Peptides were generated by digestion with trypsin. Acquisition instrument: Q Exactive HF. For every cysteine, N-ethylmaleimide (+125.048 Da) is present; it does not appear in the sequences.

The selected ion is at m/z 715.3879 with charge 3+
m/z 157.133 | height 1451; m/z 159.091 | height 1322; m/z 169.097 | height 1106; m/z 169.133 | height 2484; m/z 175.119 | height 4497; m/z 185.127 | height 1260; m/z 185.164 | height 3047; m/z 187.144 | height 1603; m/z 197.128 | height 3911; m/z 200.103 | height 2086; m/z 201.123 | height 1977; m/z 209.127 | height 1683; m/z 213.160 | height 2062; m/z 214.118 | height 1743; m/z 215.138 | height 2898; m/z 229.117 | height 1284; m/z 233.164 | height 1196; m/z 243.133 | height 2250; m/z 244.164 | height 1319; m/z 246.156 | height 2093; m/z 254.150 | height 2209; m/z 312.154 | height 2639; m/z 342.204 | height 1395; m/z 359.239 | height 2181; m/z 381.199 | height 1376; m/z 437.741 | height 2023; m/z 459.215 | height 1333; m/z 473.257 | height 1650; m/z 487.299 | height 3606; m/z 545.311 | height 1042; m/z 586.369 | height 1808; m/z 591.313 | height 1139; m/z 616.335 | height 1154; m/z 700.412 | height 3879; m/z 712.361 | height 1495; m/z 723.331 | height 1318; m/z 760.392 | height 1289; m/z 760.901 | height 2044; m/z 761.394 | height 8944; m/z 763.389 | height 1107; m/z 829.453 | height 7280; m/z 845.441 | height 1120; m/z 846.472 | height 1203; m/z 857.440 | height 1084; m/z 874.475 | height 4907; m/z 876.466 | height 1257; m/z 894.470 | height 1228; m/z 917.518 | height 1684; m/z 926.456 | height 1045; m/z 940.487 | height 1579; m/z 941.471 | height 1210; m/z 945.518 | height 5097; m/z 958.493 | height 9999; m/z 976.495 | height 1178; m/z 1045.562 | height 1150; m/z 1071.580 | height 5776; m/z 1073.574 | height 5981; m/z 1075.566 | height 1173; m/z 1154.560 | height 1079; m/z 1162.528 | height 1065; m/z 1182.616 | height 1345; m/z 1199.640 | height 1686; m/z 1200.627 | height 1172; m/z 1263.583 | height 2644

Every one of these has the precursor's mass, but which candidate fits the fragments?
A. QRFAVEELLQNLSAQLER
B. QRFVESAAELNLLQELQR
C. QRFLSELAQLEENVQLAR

It is C, QRFLSELAQLEENVQLAR.

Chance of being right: 0.99
Peak labels: internal-LA-CO at 157.13; y1 at 175.12; internal-LA at 185.13; internal-AQ at 200.10; internal-LS at 201.12; internal-NV at 214.12; internal-EL-CO at 215.14; internal-EL at 243.13; y2 at 246.16; y3 at 359.24; b6²⁺ at 381.20; b7²⁺ at 437.74; b8²⁺ at 473.26; y4 at 487.30; b4 at 545.31; y5 at 586.37; y10-H2O²⁺ at 591.31; y6 at 700.41; b6 at 761.39; y7 at 829.45; b7-NH3 at 857.44; b7 at 874.48; a8 at 917.52; y8-H2O at 940.49; y8-NH3 at 941.47; b8 at 945.52; y8 at 958.49; y9 at 1071.58; b9 at 1073.57; y10-NH3 at 1182.62; y10 at 1199.64